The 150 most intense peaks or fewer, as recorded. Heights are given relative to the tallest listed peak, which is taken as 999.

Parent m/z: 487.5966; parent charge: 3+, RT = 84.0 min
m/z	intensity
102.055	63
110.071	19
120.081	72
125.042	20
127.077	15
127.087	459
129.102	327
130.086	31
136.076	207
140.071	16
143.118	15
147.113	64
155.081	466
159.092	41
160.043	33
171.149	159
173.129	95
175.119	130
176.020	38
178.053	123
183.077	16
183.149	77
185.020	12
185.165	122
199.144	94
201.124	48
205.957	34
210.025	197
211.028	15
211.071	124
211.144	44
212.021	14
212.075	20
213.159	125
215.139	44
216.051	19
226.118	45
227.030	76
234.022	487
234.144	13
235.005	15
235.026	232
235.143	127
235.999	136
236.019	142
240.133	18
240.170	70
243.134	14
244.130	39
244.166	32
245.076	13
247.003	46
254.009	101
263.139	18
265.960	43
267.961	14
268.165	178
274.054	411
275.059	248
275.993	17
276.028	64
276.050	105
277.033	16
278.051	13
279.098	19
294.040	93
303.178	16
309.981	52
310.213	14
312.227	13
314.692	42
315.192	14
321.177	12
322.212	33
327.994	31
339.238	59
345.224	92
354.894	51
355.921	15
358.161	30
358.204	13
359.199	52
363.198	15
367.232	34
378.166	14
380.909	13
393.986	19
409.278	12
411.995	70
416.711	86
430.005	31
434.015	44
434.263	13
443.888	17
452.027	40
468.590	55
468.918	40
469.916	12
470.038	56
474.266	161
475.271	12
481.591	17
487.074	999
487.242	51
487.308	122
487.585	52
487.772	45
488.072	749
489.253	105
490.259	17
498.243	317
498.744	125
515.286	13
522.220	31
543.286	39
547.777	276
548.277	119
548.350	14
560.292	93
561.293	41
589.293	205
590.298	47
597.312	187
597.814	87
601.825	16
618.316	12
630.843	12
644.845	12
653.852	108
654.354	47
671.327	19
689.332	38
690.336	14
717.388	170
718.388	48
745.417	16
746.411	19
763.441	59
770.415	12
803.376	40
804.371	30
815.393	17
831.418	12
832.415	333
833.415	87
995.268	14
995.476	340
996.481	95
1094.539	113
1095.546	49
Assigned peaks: 175.119 y1 | 345.224 y3 | 474.266 y4 | 589.293 y5 | 717.388 y6 | 359.199 y6^2 | 832.415 y7 | 416.711 y7^2 | 995.476 y8 | 498.243 y8^2 | 1094.539 y9 | 547.777 y9^2 | 597.312 y10^2 | 653.852 y11^2 | 468.590 y12^3 | 155.081 b2 | 268.165 b3 | 367.232 b4 | 815.393 y7-NH3 | 644.845 y11-H2O^2 | 127.087 a2 | 240.170 a3 | 339.238 a4 | 481.591 parent-H2O^3 | 171.149 internal VV-CO | 183.149 internal PL-CO | 185.165 internal LV-CO | 199.144 internal VV | 211.144 internal PL | 213.159 internal LV | 235.143 internal VY-CO | 244.130 internal DK | 245.076 internal DE | 263.139 internal VY | 279.098 internal YD | 310.213 internal PLV | 312.227 internal LVV | 378.166 internal VYD | 409.278 internal PLVV | 522.220 internal YDKD | 102.055 immonium E | 136.076 immonium Y | 475.271 y4+i | 498.744 y8^2+i | 548.277 y9^2+i | 590.298 y5+i | 597.814 y10^2+i | 654.354 y11^2+i | 718.388 y6+i | 833.415 y7+i | 996.481 y8+i | 1095.546 y9+i
Proposed sequence: GPLVVYDKDEGLR
Certainty: high
Close rivals: none in contention
Modified residues: none; Formula: C65H105N17O21; Theoretical neutral mass: 1459.7671 Da; Precursor error: +0.6 ppm; Intensity explained: 45%; Bonds covered: 11 of 12; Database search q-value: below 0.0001; Observed mass: 1459.768 Da

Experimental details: Material from Drosophila melanogaster was analysed. Experimental condition: material: whole larvae lysate; extract: anti-Myc immunoprecipitation. Digestion: trypsin. These spectra were measured on Q Exactive.